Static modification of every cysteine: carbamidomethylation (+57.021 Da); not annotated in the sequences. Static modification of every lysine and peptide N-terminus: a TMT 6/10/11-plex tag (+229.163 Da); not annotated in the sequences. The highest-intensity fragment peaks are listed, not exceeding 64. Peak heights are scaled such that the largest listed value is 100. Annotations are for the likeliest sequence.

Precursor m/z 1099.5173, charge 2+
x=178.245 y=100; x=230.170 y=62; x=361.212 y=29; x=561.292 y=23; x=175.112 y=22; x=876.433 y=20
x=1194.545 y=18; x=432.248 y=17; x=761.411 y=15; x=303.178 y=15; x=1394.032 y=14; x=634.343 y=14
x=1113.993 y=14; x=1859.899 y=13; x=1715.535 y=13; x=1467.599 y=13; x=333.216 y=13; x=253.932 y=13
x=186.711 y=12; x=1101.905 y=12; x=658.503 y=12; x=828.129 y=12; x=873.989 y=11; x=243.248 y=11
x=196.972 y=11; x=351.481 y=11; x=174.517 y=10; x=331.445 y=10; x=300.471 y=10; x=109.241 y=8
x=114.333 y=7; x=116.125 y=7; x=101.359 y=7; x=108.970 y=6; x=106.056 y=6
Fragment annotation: y2 +QR (303.178), b1 +M (361.212), b2 +A (432.248), b3 +E (561.292), b5 +TV (761.411), b6 +D (876.433), a1 (333.216), intact tag (230.170)
Potential peptides:
1. MAETVDTSEMVNGATEQR (confidence 90%)
Modifications: only the fixed ones
Formula: C85[13C]4H149N24[15N]O35S2
Calculated monoisotopic mass: 2197.0194 Da
Intensity explained: 33%
Backbone bonds with an ion: 6 of 17
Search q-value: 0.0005
Source protein: Spectrin beta chain, non-erythrocytic 1 (SPTBN1, Q01082)
Protein positions: 2141-2158
Organism: Homo sapiens
Stretches of unproven order: T4-V5, T7-E16, Q17-R18

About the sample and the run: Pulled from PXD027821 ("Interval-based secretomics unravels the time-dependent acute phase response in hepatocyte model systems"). The sample derives from Homo sapiens. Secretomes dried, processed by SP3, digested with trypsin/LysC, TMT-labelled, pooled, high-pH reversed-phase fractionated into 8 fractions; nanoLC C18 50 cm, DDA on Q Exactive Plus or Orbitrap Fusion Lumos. Conditions of this sample: material: secretome (cell culture supernatant). Protease for the digest: trypsin.